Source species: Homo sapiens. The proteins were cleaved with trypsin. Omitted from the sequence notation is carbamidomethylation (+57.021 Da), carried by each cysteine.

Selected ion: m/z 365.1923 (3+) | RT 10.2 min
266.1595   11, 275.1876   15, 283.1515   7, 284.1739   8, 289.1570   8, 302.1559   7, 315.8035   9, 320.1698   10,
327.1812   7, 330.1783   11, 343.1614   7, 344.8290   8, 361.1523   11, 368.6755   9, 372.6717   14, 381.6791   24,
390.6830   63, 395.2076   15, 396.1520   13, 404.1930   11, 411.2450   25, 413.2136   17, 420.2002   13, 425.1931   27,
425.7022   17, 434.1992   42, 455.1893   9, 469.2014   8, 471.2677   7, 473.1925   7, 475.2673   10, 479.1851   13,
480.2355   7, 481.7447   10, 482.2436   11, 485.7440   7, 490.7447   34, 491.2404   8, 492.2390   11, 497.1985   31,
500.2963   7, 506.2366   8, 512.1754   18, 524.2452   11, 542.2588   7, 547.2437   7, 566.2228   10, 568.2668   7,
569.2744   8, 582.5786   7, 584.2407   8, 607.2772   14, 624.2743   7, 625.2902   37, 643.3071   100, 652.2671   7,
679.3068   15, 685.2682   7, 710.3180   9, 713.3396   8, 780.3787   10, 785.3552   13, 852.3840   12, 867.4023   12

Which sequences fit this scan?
{"ILSHTEEHK": "firm, 99%"}

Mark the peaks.
- 284.17: y2 +HK
- 413.21: y3 +E
- 542.26: y4 +E
- 643.31: y5 +T
- 780.38: y6 +H
- 390.68: y6(2+)
- 867.40: y7 +S
- 434.20: y7(2+)
- 490.74: y8(2+) +L
- 266.16: y2-18
- 395.21: y3-18
- 524.25: y4-18
- 625.29: y5-18
- 381.68: y6-18(2+)
- 425.19: y7-18(2+)
- 481.74: y8-18(2+)
- 396.15: int. EEH
- 455.19: int. SHTE
- 497.20: int. HTEE
- 482.24: y8-18(2+) 13C

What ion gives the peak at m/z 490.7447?
The ion at m/z 490.7447 is y8(2+), corresponding to the last 8 residues (LSHTEEHK), charge 2+.

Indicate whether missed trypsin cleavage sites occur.
The peptide contains none.

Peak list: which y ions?
y2, y3, y4, y5, y6, y7 and y8.

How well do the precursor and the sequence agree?
Error -1.2 ppm vs. calculated m/z 365.1927.